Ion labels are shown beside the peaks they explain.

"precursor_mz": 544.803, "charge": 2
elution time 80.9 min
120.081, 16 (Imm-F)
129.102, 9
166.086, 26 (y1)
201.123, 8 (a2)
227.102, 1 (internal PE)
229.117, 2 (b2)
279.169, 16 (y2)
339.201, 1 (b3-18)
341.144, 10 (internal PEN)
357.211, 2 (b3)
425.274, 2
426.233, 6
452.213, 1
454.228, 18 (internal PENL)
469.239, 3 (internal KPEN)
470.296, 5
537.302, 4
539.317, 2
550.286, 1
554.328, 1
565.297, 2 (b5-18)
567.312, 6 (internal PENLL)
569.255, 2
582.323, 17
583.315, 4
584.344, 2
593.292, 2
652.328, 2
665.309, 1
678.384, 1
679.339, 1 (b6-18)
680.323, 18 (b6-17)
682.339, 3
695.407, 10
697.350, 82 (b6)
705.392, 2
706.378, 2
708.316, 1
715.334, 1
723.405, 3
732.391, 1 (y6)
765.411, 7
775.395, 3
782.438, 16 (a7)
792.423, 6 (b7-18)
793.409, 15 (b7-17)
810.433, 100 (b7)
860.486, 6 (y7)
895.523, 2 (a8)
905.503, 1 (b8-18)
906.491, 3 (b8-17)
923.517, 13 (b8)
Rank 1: DLKPENLLF
ID confidence: 50%
Close rivals: DLKPENILF (50%)
Observed mass: 1087.591 Da

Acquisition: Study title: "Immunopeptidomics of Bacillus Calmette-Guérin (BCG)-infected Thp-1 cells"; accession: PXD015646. Sample details: organism: Homo sapiens infected with Mycobacterium bovis BCG; strain: THP-1; material: macrophage-like cells (PMA-differentiated); treatment: infection with BCG-GFP; extract: HLA class I-bound peptides (W6/32 immunoprecipitation); fraction: pooled odd HPLC fractions. The analysis was done without digesting the sample with a protease. The instrument in this experiment was Orbitrap Fusion Lumos.